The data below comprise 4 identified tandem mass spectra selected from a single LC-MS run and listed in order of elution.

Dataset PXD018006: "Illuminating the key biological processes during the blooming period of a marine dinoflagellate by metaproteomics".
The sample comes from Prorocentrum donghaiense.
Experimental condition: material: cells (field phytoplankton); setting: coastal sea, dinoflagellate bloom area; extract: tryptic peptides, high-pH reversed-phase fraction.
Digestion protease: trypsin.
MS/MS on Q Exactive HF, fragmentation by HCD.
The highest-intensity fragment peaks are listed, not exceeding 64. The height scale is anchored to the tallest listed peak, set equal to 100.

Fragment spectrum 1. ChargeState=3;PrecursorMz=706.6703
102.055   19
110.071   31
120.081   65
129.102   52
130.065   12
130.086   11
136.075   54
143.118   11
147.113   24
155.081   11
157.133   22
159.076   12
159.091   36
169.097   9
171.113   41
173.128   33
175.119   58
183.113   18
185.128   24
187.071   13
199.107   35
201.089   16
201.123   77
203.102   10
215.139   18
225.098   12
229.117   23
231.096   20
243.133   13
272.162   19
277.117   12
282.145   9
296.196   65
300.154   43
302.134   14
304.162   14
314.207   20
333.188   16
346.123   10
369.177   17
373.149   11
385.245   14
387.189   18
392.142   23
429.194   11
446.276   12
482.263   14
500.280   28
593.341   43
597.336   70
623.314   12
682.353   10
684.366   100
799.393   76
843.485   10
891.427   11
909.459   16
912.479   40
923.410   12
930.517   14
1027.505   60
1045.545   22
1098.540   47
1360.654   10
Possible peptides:
* TPTEAAWDAEDSHIFLSAR isolated at M+1 | confident
Mods: none
Calculated monoisotopic mass: 2115.9861 Da
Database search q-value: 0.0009
Precursor neutral mass: 2116.989 Da (M+1 peak)
Order not shown by the fragments: T1-P2, A5-W7, A9-E10, H13-I14, S17-A18
Peaks accounted for: 120.081 is imm(F); 175.119 is y1; 300.154 is b3; 593.341 is y5; 171.113 is a2; 159.091 is imm(W); 199.107 is b2; 110.071 is imm(H); 1045.545 is y9; 102.055 is imm(E); 272.162 is a3; 333.188 is y3; 302.134 is int. TEA; 930.517 is y8; 446.276 is y4; 623.314 is y11++; 373.149 is int. AWD; 429.194 is b4; 1360.654 is y12; 843.485 is y7; 282.145 is b3-H2O

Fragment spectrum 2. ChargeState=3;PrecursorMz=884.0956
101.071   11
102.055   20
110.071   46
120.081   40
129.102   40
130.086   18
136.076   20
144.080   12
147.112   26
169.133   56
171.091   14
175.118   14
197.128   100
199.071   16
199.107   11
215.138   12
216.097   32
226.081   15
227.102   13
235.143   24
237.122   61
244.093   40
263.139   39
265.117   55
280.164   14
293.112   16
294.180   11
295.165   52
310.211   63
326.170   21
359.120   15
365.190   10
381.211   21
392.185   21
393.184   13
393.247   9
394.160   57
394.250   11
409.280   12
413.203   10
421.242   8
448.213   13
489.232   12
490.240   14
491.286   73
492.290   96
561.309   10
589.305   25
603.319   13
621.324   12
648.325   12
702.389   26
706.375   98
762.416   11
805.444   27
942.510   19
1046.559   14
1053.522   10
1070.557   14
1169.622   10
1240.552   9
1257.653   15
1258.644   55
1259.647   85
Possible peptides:
* NEDEDATDKTFTLVQHVPVESFK isolated at M+1 | fairly confident
Mods: none
Calculated monoisotopic mass: 2648.2606 Da
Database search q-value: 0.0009
Protein match: 60S ribosomal protein L31 (PCOR1329_LOCUS15162, A0ABN9R0B8)
Precursor neutral mass: 2649.265 Da (M+1 peak)
Order not shown by the fragments: N1-E2, E4-L13, P18-E20
Peaks accounted for: 706.375 is y6; 110.071 is imm(H); 120.081 is imm(F); 129.102 is y1-H2O; 244.093 is b2; 216.097 is a2; 805.444 is y7; 147.112 is y1; 326.170 is int. PVE; 381.211 is y3; 102.055 is imm(E); 942.510 is y8; 130.086 is y1-NH3; 226.081 is b2-H2O; 359.120 is b3; 1070.557 is y9; 294.180 is y2; 101.071 is imm(Q); 1053.522 is y9-NH3; 365.190 is int. VQH; 1169.622 is y10; 413.203 is int. PVES

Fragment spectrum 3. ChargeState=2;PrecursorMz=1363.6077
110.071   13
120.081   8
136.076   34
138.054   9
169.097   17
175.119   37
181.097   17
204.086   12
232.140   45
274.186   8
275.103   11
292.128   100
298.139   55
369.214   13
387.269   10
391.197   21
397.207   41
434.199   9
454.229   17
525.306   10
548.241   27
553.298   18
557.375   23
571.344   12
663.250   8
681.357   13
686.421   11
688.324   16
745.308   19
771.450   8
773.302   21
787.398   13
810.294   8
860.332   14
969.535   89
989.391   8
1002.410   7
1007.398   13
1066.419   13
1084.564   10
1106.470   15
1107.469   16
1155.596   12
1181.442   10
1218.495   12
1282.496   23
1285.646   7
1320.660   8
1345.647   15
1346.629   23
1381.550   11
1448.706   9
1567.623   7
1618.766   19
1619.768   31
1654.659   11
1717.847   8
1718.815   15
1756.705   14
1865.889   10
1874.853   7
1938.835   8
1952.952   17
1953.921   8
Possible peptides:
* YQVPAEVGVQSWVTDQQM(ox)DNSDGR isolated at M+1 | fairly confident
* YQVPAEVGVQ(deam)SWVTDQQM(ox)DNSDGR | doubtful
A deamidated peptide is hard to tell from a heavier isotope of the unmodified one.
Mods: oxidation on M18
Calculated monoisotopic mass: 2724.2086 Da
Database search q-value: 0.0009
Precursor neutral mass: 2725.201 Da (M+1 peak)
Order not shown by the fragments: Y1-Q2, P4-E6, G8-Q10, M18-D19, S21-D22
Peaks accounted for (best match): 292.128 is b2; 298.139 is int. PAE; 232.140 is y2; 397.207 is int. VPAE; 175.119 is y1; 136.076 is imm(Y); 548.241 is y5; 1282.496 is y11; 391.197 is b3; 553.298 is int. PAEVGV; 454.229 is int. PAEVG; 688.324 is b6; 1066.419 is y9; 787.398 is b7; 1218.495 is y11-CH4SO; 1381.550 is y12; 275.103 is b2-NH3; 1654.659 is y14; 1181.442 is y10; 434.199 is y4; 1938.835 is y17; 810.294 is y7; 1567.623 is y13

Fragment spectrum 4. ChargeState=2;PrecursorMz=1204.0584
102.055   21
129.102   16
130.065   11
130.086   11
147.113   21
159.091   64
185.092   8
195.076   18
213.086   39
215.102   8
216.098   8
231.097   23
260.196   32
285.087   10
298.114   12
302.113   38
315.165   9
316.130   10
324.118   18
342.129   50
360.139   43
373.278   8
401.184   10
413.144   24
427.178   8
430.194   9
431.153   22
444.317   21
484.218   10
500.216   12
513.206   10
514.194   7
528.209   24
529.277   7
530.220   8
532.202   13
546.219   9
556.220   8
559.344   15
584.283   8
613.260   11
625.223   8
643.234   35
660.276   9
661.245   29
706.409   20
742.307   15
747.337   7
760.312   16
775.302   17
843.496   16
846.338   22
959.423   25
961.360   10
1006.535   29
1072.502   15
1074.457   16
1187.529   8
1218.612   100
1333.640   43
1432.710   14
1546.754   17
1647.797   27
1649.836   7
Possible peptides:
* ETEWDVTNPDPDYHFDAILK isolated at M+2 | confident
Mods: none
Calculated monoisotopic mass: 2404.0859 Da
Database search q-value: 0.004
Precursor neutral mass: 2406.102 Da (M+2 peak)
Order not shown by the fragments: E1-T2, T7-P9, P11-D12, Y13-H14
Peaks accounted for: 1218.612 is y10; 159.091 is imm(W); 342.129 is b3-H2O; 1333.640 is y11; 360.139 is b3; 213.086 is b2-H2O; 302.113 is int. WD; 643.234 is b5-H2O; 260.196 is y2; 661.245 is b5; 1006.535 is y8; 528.209 is b4-H2O; 413.144 is int. EWD-H2O; 231.097 is b2; 431.153 is int. EWD; 147.113 is y1; 444.317 is y4; 102.055 is a1; 706.409 is y6; 775.302 is int. PDYHFD; 760.312 is b6; 129.102 is y1-H2O; 559.344 is y5; 742.307 is b6-H2O; 532.202 is int. TEWD; 130.086 is y1-NH3; 401.184 is int. WDV; 513.206 is int. PDYH; 316.130 is int. EW; 430.194 is int. DVTN; 546.219 is b4; 315.165 is int. VTN; 660.276 is int. PDYHF; 216.098 is int. TN; 530.220 is int. EWDV; 373.278 is y3; 215.102 is int. DV